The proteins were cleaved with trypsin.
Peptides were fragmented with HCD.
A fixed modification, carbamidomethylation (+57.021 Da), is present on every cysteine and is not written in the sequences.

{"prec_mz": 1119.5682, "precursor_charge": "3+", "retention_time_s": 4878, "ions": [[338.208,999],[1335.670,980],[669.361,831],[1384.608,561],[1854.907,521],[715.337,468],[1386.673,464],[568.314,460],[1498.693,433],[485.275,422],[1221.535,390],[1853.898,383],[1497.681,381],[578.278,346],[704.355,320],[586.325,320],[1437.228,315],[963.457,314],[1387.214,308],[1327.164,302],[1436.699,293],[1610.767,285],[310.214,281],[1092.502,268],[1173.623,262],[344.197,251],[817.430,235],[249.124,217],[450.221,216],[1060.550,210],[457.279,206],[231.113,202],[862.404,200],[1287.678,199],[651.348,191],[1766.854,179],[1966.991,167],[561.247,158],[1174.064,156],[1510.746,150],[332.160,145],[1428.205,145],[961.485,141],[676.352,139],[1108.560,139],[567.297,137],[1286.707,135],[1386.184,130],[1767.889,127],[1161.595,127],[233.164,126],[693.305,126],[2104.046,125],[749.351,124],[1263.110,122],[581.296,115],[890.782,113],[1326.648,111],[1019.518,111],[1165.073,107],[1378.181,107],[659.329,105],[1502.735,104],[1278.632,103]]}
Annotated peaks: 450.22 = y4, 578.28 = y5, 715.34 = y6, 862.40 = y7, 963.46 = y8, 1092.50 = y9, 1221.54 = y10, 1384.61 = y11, 1497.68 = y12, 749.35 = y12++, 1610.77 = y13, 1766.85 = y15, 1853.90 = y16, 1966.99 = y17, 2104.05 = y18, 1335.67 = y23++, 1386.18 = y24++, 1436.70 = y25++, 338.21 = b3, 485.28 = b4, 586.33 = b5, 561.25 = y5-NH3, 1165.07 = y20-NH3++, 1278.63 = y22-NH3++, 1326.65 = y23-H2O++, 1327.16 = y23-NH3++, 1428.21 = y25-NH3++, 568.31 = b5-H2O, 669.36 = b6-H2O, 1108.56 = b10-NH3, 310.21 = a3, 457.28 = a4, 231.11 = internal-FT-H2O, 249.12 = internal-FT, 1498.69 = y12 isotope, 1854.91 = y16 isotope
Candidate sequences:
  [Gln->pyro-Glu]-QLLFTTPNLNQHISGVILYEETFHQSTDK (confident, 99%)
Molecular formula: C152H230N38O48 | Calculated mass: 3355.6725 Da | Explained intensity: 70% | Cleavages seen: 18 of 28 | Precursor neutral mass: 3355.683 Da | Order not shown by the fragments: Q1-L3, P7-Q11, G15-V16, S26-K29